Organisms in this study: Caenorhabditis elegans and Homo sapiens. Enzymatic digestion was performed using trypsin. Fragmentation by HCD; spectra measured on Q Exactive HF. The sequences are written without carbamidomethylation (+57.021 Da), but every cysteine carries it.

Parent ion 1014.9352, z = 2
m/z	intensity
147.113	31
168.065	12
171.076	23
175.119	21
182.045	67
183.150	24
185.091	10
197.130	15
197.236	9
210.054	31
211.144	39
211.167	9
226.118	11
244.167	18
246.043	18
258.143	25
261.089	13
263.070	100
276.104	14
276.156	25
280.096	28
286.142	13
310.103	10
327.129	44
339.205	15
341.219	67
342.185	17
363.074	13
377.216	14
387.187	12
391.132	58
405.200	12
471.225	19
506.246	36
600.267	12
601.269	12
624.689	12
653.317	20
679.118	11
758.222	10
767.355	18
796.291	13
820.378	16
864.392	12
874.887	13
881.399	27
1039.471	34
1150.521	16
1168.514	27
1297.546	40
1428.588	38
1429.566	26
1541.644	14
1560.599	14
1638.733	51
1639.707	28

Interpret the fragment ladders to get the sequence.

Converting the precursor at m/z 1014.9352 (2+) to neutral mass gives 2027.856 Da.

y series | from C-terminus | start H2O + H+ (19.018):
y1 147.113: +128.095 = K
y2 276.156: +129.043 = E
y3 405.200: +129.044 = E
y4 506.246: +101.046 = T
y5 653.317: +147.071 = F
y6 767.355: +114.038 = N
y7 881.399: +114.044 = N
y9 1039.471: +158.072 = possibly A + S, or G + T (order not shown)
y10 1168.514: +129.043 = E
y11 1297.546: +129.032 = E
y12 1428.588: +131.042 = M
y14 1638.733: +210.145 = possibly L/I + P (order not shown)
Spacing between the final y ion and MH+: 390.13 = a gap that this step does not resolve

The b-ion series, read from the N-terminus, with a start of 1.007 (one proton):
b2 263.070: +262.063 = possibly D + M(+15.99), or M + M (order not shown)
b3 391.132: +128.062 = Q
b5 601.269: +210.137 = possibly L/I + P (order not shown)

So far the sequence reads [262.063 Da]Q[210.137 Da]MEE[158.072 Da]NNFTEEK, with masses in place of the unread parts.

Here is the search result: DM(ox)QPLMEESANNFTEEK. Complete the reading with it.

DM(ox) accounts for the 262.063 gap (calc. 262.062).
PL accounts for the 210.137 gap (calc. 210.137).
SA accounts for the 158.072 gap (calc. 158.069).
Calculated mass 2027.845 Da; observed 2027.856 Da.

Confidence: near certain
Marked peaks:
263.070,b2
391.132,b3
1638.733,y14
327.129,b3-CH4SO
1297.546,y11
211.144,int(PL)
1428.588,y12
506.246,y4
1039.471,y9
147.113,y1
1168.514,y10
881.399,y7
276.156,y2
258.143,y2-H2O
183.150,int(PL-CO)
653.317,y5
471.225,int(PLME)
767.355,y6
342.185,int(PLM)
339.205,int(QPL)
276.104,int(M(ox)Q)
261.089,int(ME)
874.887,y15-H2O++
601.269,b5
405.200,y3
387.187,y3-H2O
600.267,int(PLMEE)
226.118,int(QP)